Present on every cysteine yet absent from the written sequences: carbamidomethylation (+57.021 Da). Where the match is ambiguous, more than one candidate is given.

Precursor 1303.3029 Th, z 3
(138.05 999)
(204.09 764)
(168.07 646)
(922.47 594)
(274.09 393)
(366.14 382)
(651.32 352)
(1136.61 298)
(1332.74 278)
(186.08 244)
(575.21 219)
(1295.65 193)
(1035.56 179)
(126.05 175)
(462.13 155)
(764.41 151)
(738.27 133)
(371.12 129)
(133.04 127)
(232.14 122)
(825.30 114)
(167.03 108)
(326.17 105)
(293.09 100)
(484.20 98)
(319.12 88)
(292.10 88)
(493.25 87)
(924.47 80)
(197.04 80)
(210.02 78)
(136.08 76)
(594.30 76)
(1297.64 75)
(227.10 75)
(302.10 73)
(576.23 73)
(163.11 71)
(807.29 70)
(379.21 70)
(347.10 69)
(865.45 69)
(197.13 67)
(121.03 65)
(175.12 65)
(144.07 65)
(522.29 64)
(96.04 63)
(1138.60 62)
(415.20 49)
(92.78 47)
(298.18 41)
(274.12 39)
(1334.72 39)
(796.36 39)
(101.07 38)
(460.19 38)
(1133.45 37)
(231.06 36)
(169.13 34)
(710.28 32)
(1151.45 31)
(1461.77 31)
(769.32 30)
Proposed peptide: DDACLYSPASAPEVITVGATNAQDQPVTLGTLGTNFGR selected as M+1
Match probability: 0.85
Could also be: n/a
Explained intensity: 40% | Backbone bonds with an ion: 19 of 37 | Protein match: Proprotein convertase subtilisin/kexin type 9 (PCSK9, Q8NBP7) | Protein's organism: Homo sapiens | Precursor neutral mass: 3906.887 Da (M+1 peak) | Residues the ladder does not order: P8-A11, P12-Q25, P26-V27
Peak annotations: Imm-Q 101.07; Imm-C(cam) 133.04; Imm-Y 136.08; y(1) 175.12; b(2) 231.06; y(2) 232.14; int PVT 298.18; b(3) 302.10; y(6)^2+ 326.17; int DAC 347.10; y(3) 379.21; int DACL 460.19; b(4) 462.13; y(4) 493.25; b(5) 575.21; y(5) 594.30; y(6) 651.32; a(6) 710.28; b(6) 738.27; y(7) 764.41; b(7)-18 807.29; b(7) 825.30; y(8) 865.45; y(9) 922.47; y(10) 1035.56; b(11)-18 1133.45; y(11) 1136.61; b(11) 1151.45; y(13) 1332.74

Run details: Sample species: Homo sapiens. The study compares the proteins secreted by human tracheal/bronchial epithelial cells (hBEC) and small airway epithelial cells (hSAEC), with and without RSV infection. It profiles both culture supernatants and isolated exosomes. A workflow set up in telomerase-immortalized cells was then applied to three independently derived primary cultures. For digestion, trypsin was used. Frag. method: HCD.